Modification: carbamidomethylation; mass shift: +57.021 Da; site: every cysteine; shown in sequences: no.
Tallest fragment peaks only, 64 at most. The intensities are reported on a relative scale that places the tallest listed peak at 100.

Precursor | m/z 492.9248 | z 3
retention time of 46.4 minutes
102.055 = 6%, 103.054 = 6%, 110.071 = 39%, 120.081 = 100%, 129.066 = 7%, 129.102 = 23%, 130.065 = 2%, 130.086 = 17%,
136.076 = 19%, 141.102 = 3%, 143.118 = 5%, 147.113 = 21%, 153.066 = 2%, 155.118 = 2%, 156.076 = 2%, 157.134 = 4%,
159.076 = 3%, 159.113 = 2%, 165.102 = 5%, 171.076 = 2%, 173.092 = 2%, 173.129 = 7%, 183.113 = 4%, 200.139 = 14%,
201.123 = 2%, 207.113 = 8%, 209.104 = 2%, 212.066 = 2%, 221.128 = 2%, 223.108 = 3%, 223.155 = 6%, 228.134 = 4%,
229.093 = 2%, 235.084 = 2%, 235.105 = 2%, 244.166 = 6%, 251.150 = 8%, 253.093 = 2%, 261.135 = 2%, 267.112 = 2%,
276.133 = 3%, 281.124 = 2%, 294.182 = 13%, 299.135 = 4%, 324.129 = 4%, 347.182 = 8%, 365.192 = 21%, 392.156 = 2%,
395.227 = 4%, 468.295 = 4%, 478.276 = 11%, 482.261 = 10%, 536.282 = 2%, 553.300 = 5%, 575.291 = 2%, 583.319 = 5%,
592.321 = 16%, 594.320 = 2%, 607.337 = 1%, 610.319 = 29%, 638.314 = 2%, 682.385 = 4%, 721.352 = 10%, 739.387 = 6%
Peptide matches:
* NIHLNFQGASTFK: tentative, 50%
* NIHINFQGASTFK: tentative, 50%
The sequence fits with Ile and with Leu.
Measured neutral mass: 1475.753 Da
Fragment matches for the leading candidate: 110.071 = Imm-H, 120.081 = Imm-F, 129.066 = GA internal, 129.102 = y1-H2O, 130.086 = y1-NH3, 147.113 = y1, 159.076 = AS internal, 200.139 = a2, 223.155 = IH-CO internal, 228.134 = b2, 251.150 = IH internal, 276.133 = FQ internal, 294.182 = y2, 347.182 = b3-H2O, 365.192 = b3, 395.227 = y3, 478.276 = b4, 482.261 = y4, 553.300 = y5, 575.291 = b5-NH3, 592.321 = b5, 610.319 = y6, 721.352 = y7-NH3, 739.387 = b6

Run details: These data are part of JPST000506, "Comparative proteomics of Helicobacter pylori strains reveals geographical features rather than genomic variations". Sample conditions: organism: Helicobacter pylori. Proteins were subjected to digestion with trypsin.